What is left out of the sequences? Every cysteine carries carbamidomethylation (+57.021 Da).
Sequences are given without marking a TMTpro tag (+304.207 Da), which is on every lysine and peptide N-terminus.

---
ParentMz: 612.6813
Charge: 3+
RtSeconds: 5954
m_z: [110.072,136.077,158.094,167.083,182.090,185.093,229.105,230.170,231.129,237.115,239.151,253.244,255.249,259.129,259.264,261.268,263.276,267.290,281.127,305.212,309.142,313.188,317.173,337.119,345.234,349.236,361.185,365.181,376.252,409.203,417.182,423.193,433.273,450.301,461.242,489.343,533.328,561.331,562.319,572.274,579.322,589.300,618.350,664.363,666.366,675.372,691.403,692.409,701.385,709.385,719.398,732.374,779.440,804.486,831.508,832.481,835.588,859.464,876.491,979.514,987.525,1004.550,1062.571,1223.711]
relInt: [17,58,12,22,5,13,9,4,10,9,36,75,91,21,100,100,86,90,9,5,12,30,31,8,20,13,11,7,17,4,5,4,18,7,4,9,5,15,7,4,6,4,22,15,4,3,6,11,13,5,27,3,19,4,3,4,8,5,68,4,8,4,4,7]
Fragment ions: 579.32 -> y4 | 692.41 -> y5 | 779.44 -> y6 | 876.49 -> y7 | 1004.55 -> y8 | 376.25 -> b1 | 433.27 -> b2 | 561.33 -> b3 | 618.35 -> b4 | 719.40 -> b5 | 832.48 -> b6 | 158.09 -> y1-NH3 | 675.37 -> y5-NH3 | 859.46 -> y7-NH3 | 987.53 -> y8-NH3 | 701.39 -> b5-H2O | 533.33 -> a3 | 691.40 -> a5 | 804.49 -> a6 | 461.24 -> internal PSLY | 589.30 -> internal PSLYQ | 136.08 -> imm Y | 305.21 -> whole tag
Call: AGQGTLQPSLYQIR (99%)
Mods: only the fixed ones; Molecular formula: C75[13C]7H135N21[15N]2O24; Matched intensity: 27%; Backbone bonds with an ion: 10 of 13; Measured neutral mass: 1835.022 Da; Order not fixed by the main ion series: Y11-R14

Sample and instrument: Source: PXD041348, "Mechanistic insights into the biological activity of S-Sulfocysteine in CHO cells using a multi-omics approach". Sample organism: Cricetulus griseus. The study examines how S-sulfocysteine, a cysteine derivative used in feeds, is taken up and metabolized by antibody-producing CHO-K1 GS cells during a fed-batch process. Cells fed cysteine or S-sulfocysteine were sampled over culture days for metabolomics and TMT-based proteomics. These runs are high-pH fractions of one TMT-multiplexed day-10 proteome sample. Experimental condition: run type: fraction series; strain: CHO-K1 GS; material: cells; extract: tryptic peptides, high pH reversed-phase fraction; fraction: fraction 3. Proteins were cut into peptides with trypsin. Spectrometer: timsTOF Pro.